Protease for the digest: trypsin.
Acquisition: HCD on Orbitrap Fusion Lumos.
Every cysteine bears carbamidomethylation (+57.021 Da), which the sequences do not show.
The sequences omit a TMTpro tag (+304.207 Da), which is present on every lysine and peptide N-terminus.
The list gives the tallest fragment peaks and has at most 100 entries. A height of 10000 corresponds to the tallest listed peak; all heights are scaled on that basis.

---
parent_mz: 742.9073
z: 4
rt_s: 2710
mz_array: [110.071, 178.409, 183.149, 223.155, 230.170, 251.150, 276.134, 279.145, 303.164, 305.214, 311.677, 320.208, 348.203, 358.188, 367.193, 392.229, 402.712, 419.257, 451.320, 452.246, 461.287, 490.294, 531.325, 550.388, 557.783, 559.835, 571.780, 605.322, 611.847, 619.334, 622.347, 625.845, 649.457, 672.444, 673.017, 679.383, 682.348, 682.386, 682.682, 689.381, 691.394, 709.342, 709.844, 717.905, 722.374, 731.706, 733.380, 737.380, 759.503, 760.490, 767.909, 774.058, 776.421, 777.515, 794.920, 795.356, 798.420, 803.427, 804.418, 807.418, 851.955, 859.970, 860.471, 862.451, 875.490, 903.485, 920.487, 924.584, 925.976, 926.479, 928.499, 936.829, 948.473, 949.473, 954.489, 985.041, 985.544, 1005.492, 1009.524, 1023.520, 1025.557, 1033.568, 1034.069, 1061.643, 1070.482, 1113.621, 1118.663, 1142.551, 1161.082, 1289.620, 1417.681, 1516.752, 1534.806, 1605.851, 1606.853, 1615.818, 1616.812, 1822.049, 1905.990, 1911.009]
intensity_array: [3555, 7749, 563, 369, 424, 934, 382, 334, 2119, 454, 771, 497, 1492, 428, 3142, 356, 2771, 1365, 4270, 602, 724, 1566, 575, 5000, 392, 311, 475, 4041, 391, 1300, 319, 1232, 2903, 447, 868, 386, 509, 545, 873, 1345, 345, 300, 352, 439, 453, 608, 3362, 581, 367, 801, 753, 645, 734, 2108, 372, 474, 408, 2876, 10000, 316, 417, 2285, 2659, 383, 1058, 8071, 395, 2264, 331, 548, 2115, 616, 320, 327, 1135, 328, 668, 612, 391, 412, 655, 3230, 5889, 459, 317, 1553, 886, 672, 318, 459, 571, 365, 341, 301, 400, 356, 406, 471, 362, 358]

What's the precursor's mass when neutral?
It comes to 2967.600 Da, via (m/z − 1.00728) × 4.

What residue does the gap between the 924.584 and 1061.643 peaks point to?
The peaks are 137.059 apart, matching histidine (H) with residue mass 137.059.

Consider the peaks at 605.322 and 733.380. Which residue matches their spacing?
The step is 128.058; glutamine (Q) has residue mass 128.059 and matches it.

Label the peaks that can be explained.
451.320 y1, 550.388 y2, 649.457 y3, 777.515 y4, 924.584 y5, 1061.643 y6, 531.325 y6++, 1118.663 y7, 559.835 y7++, 1534.806 y10, 767.909 y10++, 1605.851 y11, 803.427 y11++, 859.970 y12++, 928.499 y13++, 619.334 y13+++, 985.041 y14++, 1033.568 y15++, 689.381 y15+++, 419.257 b1, 490.294 b2, 605.322 b3, 733.380 b4, 804.418 b5, 903.485 b6, 1113.621 b8, 625.845 b9++, 682.386 b10++, 717.905 b11++, 925.976 b14++, 954.489 b15++, 682.348 b16+++, 774.058 b18+++, 759.503 y4-H2O, 760.490 y4-NH3, 679.383 y9-NH3++, 794.920 y11-NH3++, 776.421 a5, 875.490 a6, 223.155 internal LH-CO, 251.150 internal LH, 276.134 internal FQ, 348.203 internal PLH, 461.287 internal PLHL, 110.071 Imm-H, 305.214 cleaved tag, 682.682 b16+++ 13C, 860.471 y12++ 13C, 926.479 b14++ 13C, 985.544 y14++ 13C, 1034.069 y15++ 13C, 1606.853 y11 13C

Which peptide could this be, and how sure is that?
NADQAVPLHLACQQGHFQVVK
How sure: confident, 99%